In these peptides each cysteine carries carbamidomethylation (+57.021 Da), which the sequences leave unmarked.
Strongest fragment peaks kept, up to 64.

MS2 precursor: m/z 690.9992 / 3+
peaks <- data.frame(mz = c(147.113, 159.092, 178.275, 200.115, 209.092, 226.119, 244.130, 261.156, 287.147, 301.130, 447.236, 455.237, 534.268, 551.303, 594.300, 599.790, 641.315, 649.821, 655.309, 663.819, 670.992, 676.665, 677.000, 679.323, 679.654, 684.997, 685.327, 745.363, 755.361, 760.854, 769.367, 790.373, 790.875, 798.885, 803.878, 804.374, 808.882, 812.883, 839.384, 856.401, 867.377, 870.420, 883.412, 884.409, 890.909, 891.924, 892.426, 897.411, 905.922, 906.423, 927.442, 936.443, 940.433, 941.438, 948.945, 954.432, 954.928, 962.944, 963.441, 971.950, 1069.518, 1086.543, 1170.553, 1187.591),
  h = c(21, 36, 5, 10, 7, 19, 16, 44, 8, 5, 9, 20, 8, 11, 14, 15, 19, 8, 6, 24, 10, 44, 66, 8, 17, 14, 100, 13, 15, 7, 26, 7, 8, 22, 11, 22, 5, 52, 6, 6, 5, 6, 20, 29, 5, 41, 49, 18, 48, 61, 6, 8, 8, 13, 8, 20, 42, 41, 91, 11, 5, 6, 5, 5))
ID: [Carbamyl]-RSPAWNETGRQPNSWNK
P(correct): 0.80
Next best: anything else, 0.20
Labelled peaks: 147.113 y(1), 261.156 y(2), 447.236 y(3), 534.268 y(4), 745.363 y(6), 1086.543 y(9), 1187.591 y(10), 594.300 y(10)++, 808.882 y(13)++, 936.443 y(16)++, 200.115 b(1), 287.147 b(2), 455.237 b(4), 641.315 b(5), 755.361 b(6), 884.409 b(7), 599.790 b(10)++, 663.819 b(11)++, 769.367 b(13)++, 812.883 b(14)++, 905.922 b(15)++, 962.944 b(16)++, 244.130 y(2)-NH3, 856.401 y(7)-NH3, 1069.518 y(9)-NH3, 649.821 y(11)-H2O++, 927.442 y(16)-H2O++, 867.377 b(7)-NH3, 655.309 b(11)-NH3++, 760.854 b(13)-NH3++, 803.878 b(14)-H2O++, 804.374 b(14)-NH3++, 897.411 b(15)-NH3++, 954.432 b(16)-NH3++, 684.997 precursor-H2O+++, 685.327 precursor-NH3+++, 226.119 int(QP), 301.130 int(WN), 159.092 W immonium, 906.423 b(15)++ isotope, 954.928 b(16)-NH3++ isotope, 963.441 b(16)++ isotope

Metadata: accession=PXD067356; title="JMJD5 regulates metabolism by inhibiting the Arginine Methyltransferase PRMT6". Species in the dataset: Homo sapiens and Mus musculus. Recorded for this sample: genotype: JMJD5 catalytically dead mutant. The digest was prepared with trypsin. MS2 spectra: HCD, acquired on Orbitrap Fusion Lumos.